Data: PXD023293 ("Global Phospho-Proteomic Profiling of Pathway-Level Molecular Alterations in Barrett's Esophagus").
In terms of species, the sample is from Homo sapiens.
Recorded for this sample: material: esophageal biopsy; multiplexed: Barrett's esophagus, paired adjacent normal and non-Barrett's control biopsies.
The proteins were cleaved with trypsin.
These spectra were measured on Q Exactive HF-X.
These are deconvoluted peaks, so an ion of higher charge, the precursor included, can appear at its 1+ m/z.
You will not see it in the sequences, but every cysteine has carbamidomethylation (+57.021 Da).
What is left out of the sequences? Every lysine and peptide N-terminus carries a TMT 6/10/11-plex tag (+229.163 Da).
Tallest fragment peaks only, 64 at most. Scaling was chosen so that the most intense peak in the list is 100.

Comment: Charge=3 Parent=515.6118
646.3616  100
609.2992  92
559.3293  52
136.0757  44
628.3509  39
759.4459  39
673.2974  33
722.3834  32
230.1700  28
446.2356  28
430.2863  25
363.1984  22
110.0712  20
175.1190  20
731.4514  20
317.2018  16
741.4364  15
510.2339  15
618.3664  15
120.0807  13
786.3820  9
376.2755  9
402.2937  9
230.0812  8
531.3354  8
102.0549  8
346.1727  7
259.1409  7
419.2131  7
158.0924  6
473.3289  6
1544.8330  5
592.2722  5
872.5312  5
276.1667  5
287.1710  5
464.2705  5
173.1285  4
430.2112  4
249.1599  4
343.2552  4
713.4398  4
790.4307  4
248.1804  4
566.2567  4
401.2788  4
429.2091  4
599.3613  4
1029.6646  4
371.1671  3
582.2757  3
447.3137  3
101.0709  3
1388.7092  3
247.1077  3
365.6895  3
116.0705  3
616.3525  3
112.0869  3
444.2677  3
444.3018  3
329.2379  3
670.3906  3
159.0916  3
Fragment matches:
y1: 175.1190
y2: 276.1667
y3: 363.1984
y4: 510.2339
y5: 673.2974
y6: 786.3820
b1: 317.2018
b2: 430.2863
b3: 559.3293
b4: 646.3616
b5: 759.4459
b6: 872.5312
y1-NH3: 158.0924
y2-NH3: 259.1409
y3-NH3: 346.1727
y4-CH4SO: 446.2356
y4-NH3^2: 247.1077
y5-CH4SO: 609.2992
y6-CH4SO: 722.3834
b4-H2O: 628.3509
b5-H2O: 741.4364
a2: 402.2937
a3: 531.3354
a4: 618.3664
a5: 731.4514
E immonium: 102.0549
R-NH3 immonium: 112.0869
Y immonium: 136.0757
whole tag: 230.1700
Top candidate: SLESLIYM[Oxidation]STR 99%
PTMs: oxidation on M8 | Chemical formula: C64[13C]4H114N15[15N]O22S | Monoisotopic mass: 1543.8119 Da | Explained intensity: 81% | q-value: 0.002 | From protein: Sciellin (SCEL, O95171) | Position in protein: 289-299 | Residues the ladder does not order: none